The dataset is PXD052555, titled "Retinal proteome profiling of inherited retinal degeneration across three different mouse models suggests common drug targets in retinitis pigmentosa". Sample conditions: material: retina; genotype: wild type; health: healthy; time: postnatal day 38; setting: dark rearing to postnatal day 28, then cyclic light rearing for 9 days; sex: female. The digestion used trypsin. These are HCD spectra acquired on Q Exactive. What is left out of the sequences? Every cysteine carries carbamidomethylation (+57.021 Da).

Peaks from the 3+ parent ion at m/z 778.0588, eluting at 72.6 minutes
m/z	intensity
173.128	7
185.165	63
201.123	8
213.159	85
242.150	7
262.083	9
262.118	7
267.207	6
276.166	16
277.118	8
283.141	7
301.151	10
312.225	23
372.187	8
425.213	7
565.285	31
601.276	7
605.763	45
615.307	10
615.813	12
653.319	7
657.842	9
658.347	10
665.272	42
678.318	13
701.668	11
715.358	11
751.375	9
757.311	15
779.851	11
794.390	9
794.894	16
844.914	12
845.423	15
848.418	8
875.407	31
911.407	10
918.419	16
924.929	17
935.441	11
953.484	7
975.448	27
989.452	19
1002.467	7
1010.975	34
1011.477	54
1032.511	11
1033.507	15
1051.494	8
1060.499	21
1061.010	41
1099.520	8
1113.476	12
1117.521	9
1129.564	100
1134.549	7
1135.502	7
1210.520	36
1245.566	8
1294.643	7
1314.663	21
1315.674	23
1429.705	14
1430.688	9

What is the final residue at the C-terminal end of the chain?
Arginine, written R.

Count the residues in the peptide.
Residues: 22.

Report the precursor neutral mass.
The expression (m/z − 1.00728) × 3 evaluates to 2331.155 Da.

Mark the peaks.
276.166 [y2], 678.318 [y5], 848.418 [y7], 935.441 [y8], 1032.511 [y9], 1129.564 [y10], 565.285 [y10^2+], 1314.663 [y12], 657.842 [y12^2+], 1429.705 [y13], 715.358 [y13^2+], 794.390 [y15^2+], 844.914 [y16^2+], 924.929 [y17^2+], 975.448 [y18^2+], 1010.975 [y19^2+], 1060.499 [y20^2+], 213.159 [b2], 312.225 [b3], 918.419 [y8-NH3], 1002.467 [y19-NH3^2+], 1051.494 [y20-H2O^2+], 185.165 [a2], 262.083 [internal-TC], 301.151 [internal-N[+0.9840]GK], 372.187 [internal-AN[+0.9840]GK], 658.347 [y12^2+ isotope], 794.894 [y15^2+ isotope], 845.423 [y16^2+ isotope], 1011.477 [y19^2+ isotope], 1315.674 [y12 isotope]

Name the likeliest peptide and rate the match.
* VLVATCTSAN[+0.9840]GKPPSAVSWETR (prob. 0.99)